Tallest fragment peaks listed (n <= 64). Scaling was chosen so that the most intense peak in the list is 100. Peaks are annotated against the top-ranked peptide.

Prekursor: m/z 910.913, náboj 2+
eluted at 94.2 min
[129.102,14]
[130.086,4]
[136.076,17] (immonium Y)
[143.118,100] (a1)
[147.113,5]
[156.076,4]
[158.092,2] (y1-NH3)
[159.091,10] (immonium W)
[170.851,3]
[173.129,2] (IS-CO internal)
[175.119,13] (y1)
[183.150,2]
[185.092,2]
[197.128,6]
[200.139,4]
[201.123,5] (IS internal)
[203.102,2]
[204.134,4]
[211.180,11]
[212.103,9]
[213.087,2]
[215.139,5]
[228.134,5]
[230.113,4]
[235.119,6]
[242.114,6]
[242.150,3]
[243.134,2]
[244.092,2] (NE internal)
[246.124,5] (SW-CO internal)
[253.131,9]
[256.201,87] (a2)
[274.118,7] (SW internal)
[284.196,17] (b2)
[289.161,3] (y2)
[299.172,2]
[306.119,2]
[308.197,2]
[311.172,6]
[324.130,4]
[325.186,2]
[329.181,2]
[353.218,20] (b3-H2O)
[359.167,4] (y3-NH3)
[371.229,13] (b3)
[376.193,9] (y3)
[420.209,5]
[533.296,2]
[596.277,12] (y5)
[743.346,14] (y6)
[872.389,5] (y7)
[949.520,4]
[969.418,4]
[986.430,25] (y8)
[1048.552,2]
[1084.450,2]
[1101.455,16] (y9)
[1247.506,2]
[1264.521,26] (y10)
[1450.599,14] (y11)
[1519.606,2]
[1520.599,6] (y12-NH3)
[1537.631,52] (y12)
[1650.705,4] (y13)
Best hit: (cam)-LISWYDNEFGYSNR [75%]
Precursor neutral mass: 1819.811 Da

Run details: The material is from Homo sapiens. Recorded for this sample: strain: VM-CUB-1; material: cultured cells; genotype: HDAC5 overexpression (lentiviral); health: urothelial carcinoma; medium: DMEM GlutaMAX with 10% fetal calf serum. Digestion protease: trypsin. Instrument used: Q Exactive. Fragmentation used: HCD.